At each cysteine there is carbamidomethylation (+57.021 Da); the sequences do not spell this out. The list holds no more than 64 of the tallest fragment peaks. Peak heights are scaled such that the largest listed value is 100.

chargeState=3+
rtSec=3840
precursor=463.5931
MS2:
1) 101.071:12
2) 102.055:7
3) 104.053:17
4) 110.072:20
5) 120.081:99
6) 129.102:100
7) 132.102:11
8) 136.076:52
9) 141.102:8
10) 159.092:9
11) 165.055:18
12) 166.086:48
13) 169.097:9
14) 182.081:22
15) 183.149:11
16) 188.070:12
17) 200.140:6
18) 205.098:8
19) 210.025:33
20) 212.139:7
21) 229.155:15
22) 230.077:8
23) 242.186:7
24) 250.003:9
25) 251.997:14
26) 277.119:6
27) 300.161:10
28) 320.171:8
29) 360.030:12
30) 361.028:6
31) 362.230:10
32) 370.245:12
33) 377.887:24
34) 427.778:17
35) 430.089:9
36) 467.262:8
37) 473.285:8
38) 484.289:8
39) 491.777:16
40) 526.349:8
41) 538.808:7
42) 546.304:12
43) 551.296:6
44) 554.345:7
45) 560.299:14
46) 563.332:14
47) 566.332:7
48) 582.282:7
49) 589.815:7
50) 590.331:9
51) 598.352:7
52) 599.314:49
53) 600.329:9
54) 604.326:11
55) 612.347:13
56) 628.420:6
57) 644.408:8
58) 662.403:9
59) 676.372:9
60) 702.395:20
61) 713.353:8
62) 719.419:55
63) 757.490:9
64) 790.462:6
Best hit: KIQNDAGVRIQF
Posterior probability: 99%
Competing matches: none
Modifications: none
Chemical formula: C61H101N19O18
Matched intensity: 40%
Precursor neutral mass: 1387.757 Da
Termini: one end was not made by the enzyme
Stretches of unproven order: K1-I2, I10-Q11
Marked peaks: Imm-Q (101.071), Imm-F (120.081), y1 (166.086), b2 (242.186), y2-NH3 (277.119), b5(2+) (300.161), b3 (370.245), b4-NH3 (467.262), b4 (484.289), b9(2+) (491.777), y4-NH3 (546.304), y4 (563.332), b5-NH3 (582.282), b5 (599.314), b11(2+) (612.347), y5 (662.403), y6-NH3 (702.395), y6 (719.419), y7 (790.462)

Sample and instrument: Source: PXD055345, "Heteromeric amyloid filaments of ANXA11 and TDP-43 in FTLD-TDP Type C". Sample: Homo sapiens. Sample conditions: material: prefrontal cortex, sarkosyl-insoluble filament extract; clinical group: FTLD-TDP type C; extract: sarkosyl-insoluble, chymotrypsin digest; fraction: 3. Digest: chymotrypsin. Setup: Q Exactive Plus, HCD.